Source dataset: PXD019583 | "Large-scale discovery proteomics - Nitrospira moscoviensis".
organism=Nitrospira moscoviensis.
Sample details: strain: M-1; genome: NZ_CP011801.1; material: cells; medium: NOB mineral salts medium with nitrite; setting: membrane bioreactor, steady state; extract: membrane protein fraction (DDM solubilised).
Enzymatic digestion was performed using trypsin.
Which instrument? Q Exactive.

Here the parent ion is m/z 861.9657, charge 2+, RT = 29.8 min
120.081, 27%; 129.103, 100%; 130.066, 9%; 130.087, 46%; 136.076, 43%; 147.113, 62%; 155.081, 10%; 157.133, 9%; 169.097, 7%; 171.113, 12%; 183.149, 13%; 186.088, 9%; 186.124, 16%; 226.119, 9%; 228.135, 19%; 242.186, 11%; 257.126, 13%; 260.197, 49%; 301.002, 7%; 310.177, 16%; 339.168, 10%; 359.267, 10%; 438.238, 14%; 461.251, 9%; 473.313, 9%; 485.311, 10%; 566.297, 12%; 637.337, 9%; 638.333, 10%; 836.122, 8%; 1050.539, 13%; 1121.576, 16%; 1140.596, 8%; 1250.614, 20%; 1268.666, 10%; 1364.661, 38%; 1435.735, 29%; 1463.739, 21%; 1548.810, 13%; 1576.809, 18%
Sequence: (pyro)-QVVQQAQREAENVLK
Confidence: secure, 99%
Close rivals: n/a
Modifications: cyclisation to pyroglutamate on the N-terminus | Elemental formula: C73H123N23O25 | Bond coverage: 11 of 14 | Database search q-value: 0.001 | Protein's organism: Nitrospira moscoviensis | Precursor neutral mass: 1721.917 Da | Residues whose order the peaks leave open: Q1-V3, Q7-R8
Fragment annotation: {"y1-H2O": 129.103, "y1-NH3": 130.087, "y1": 147.113, "VQ internal": 228.135, "y2-H2O": 242.186, "QQ internal": 257.126, "y2": 260.197, "b3": 310.177, "y3": 359.267, "b4": 438.238, "b8++": 461.251, "y4": 473.313, "b5": 566.297, "b6": 637.337, "b9": 1050.539, "b10": 1121.576, "y10-NH3": 1140.596, "b11": 1250.614, "y11-NH3": 1268.666, "b12": 1364.661, "a13": 1435.735, "b13": 1463.739, "b14": 1576.809}